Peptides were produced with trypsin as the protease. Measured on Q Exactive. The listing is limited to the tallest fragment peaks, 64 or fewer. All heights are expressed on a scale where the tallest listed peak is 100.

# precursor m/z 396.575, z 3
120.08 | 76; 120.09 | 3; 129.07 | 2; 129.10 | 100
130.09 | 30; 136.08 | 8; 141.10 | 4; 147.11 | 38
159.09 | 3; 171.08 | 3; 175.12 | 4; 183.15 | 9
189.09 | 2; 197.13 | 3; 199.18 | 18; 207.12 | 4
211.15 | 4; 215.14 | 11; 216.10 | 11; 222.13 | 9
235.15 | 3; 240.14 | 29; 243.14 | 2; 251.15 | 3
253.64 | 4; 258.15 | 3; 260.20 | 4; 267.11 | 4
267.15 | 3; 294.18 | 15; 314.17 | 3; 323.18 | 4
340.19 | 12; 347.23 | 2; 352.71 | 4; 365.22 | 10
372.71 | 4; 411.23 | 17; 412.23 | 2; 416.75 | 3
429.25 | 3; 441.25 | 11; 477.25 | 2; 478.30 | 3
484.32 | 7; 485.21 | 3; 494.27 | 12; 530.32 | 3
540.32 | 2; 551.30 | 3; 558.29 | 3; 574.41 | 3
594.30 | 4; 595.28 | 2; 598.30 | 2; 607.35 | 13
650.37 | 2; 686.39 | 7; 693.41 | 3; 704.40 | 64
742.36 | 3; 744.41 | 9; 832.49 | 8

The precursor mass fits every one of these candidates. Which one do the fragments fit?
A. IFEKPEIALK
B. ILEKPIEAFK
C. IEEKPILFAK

Candidate B, ILEKPIEAFK.

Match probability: 99%
Explained peaks:
imm. F 120.08
y1-H2O+ 129.10
y1-NH3+ 130.09
y1+ 147.11
internal-PI-CO 183.15
a2+ 199.18
internal-PI 211.15
internal-LE-CO 215.14
internal-EK-H2O 240.14
internal-LE 243.14
internal-EK 258.15
y2+ 294.18
internal-IEA 314.17
internal-PIE 340.19
y6++ 352.71
y3+ 365.22
internal-PIEA 411.23
y7++ 416.75
b4+ 484.32
y4+ 494.27
y5+ 607.35
y6-H2O+ 686.39
y6+ 704.40
y7+ 832.49